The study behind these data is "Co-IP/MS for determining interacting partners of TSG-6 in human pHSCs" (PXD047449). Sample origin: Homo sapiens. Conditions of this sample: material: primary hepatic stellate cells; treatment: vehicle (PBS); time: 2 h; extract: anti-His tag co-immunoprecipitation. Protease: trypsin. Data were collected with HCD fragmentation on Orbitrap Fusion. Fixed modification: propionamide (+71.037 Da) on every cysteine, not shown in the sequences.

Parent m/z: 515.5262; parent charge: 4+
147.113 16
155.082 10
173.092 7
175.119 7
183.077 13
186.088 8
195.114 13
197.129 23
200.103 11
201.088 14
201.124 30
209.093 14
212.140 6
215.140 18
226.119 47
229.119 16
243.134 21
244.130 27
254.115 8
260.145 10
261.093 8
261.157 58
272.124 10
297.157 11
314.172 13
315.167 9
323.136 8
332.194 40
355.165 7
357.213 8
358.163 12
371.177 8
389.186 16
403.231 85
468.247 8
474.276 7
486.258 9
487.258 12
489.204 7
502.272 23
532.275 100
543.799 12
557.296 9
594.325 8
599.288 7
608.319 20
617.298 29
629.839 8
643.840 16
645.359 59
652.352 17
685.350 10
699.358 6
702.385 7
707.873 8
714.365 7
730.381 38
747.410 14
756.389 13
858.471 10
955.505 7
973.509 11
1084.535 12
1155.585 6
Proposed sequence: KMEIDLKDLEAQIEAANK [very high]
Modified residues: none; Elemental formula: C88H151N23O31S; Calculated mass: 2058.0667 Da; Error: +4.4 ppm; Explained intensity: 77%; Bond coverage: 16 of 17; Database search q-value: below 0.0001; From protein: Myosin-10 (MYH10, P35580); Neutral mass: 2058.076 Da; Order not fixed by the main ion series: K1-M2
Peaks accounted for:
* 147.11 = y1
* 261.16 = y2
* 332.19 = y3
* 403.23 = y4
* 532.28 = y5
* 645.36 = y6
* 260.15 = b2
* 389.19 = b3
* 502.27 = b4
* 617.30 = b5
* 730.38 = b6
* 858.47 = b7
* 973.51 = b8
* 487.26 = b8^2
* 543.80 = b9^2
* 608.32 = b10^2
* 643.84 = b11^2
* 707.87 = b12^2
* 244.13 = y2-NH3
* 315.17 = y3-NH3
* 756.39 = y7-NH3
* 371.18 = b3-H2O
* 599.29 = b5-H2O
* 699.36 = b12-NH3^2
* 474.28 = a4
* 702.39 = a6
* 173.09 = internal-EA-CO
* 183.08 = internal-EA-H2O
* 186.09 = internal-AN
* 200.10 = internal-AQ
* 201.09 = internal-EA
* 201.12 = internal-ID-CO
* 215.14 = internal-EI-CO
* 229.12 = internal-ID
* 243.13 = internal-EI
* 254.12 = internal-EAA-H2O
* 261.09 = internal-ME
* 272.12 = internal-EAA
* 314.17 = internal-LEA
* 357.21 = internal-DLK
* 358.16 = internal-EID
* 486.26 = internal-KDLE
* 489.20 = internal-MEID